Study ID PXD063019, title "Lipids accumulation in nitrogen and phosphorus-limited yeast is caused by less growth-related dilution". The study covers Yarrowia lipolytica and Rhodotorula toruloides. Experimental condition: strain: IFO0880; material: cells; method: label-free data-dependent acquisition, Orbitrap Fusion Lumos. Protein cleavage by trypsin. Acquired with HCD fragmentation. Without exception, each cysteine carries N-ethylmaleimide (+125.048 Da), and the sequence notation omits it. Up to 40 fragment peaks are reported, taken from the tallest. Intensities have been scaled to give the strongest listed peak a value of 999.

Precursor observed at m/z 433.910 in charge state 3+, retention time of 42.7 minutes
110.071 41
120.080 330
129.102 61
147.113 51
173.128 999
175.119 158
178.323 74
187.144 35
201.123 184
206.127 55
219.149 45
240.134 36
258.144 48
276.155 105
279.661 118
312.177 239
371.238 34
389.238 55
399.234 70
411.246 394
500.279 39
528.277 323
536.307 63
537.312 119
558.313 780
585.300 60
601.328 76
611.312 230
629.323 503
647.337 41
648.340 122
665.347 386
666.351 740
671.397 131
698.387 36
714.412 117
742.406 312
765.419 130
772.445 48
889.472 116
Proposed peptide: RELETLFVHR 99%
Formula: C58H94N18O16
Calculated monoisotopic mass: 1298.7095 Da
Matched intensity: 55%
Cleavages seen: 7 of 9
Observed mass: 1298.708 Da
Stretches of unproven order: R1-L3
Ion assignments: [(110.071, "imm(H)"), (120.080, "imm(F)"), (175.119, "y1"), (206.127, "y3(2+)"), (279.661, "y4(2+)"), (312.177, "y2"), (371.238, "a3"), (399.234, "b3"), (411.246, "y3"), (500.279, "a4"), (528.277, "b4"), (558.313, "y4"), (601.328, "a5"), (611.312, "b5-H2O"), (629.323, "b5"), (671.397, "y5"), (714.412, "a6"), (742.406, "b6"), (772.445, "y6"), (889.472, "b7")]